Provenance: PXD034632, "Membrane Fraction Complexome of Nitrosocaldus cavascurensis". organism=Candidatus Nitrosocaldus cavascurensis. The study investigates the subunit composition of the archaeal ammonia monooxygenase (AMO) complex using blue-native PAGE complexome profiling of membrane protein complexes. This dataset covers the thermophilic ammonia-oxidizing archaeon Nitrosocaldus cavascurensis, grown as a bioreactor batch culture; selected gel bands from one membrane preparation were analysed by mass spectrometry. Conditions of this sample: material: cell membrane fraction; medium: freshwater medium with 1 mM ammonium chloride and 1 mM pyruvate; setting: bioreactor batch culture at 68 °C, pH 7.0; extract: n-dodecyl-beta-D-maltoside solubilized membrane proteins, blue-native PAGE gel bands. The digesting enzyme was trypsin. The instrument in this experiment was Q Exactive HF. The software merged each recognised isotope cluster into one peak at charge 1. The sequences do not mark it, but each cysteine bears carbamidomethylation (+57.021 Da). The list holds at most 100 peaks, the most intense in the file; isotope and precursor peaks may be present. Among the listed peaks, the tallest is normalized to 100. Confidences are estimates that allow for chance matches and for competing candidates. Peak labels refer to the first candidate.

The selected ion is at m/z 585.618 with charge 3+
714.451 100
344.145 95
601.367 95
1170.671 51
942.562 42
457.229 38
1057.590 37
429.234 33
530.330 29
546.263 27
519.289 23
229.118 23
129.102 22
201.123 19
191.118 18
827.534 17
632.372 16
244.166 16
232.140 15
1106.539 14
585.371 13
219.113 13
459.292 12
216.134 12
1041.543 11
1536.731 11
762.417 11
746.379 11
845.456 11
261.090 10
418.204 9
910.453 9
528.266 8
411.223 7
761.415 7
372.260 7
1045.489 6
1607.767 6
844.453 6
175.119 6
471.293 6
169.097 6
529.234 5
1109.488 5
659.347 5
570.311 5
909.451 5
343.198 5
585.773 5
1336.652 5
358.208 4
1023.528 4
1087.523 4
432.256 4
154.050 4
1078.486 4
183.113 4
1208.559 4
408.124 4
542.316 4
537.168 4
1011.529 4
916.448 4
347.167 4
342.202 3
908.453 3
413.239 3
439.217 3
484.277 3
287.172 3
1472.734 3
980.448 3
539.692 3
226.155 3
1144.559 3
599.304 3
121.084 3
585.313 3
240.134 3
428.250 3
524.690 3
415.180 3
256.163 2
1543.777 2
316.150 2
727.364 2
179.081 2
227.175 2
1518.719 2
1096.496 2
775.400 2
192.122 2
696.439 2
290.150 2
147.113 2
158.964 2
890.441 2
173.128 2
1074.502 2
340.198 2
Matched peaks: y1 175.12, a2 191.12, a2 isotope 192.12, b2 219.11, y2 232.14, b3 290.15, y3 347.17, y4 418.20, y5-NH3 529.23, y5 546.26, y6 659.35, y7 746.38, b7 775.40, y9-CH4SO 916.45, y9 980.45, y10-CH4SO 1045.49, b10-H2O 1078.49, b10 1096.50, y10 1109.49, y11-CH4SO 1144.56, y11 1208.56, y12 1336.65, y14-CH4SO 1472.73, y14-H2O 1518.72, y14 1536.73, y15-CH4SO 1543.78, y15 1607.77
Proposed sequence: FAAEKVESM[+15.9949]SIQADGR
Conf.: strong, 90%
Modifications: oxidation on M9; Chemical formula: C73H119N21O27S; Explained intensity: 16%; Backbone bonds with an ion: 14 of 15; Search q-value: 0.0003; Protein: Uncharacterized protein (NCAV_1447, A0A2K5ASJ2); Residues the ladder does not order: S8-M9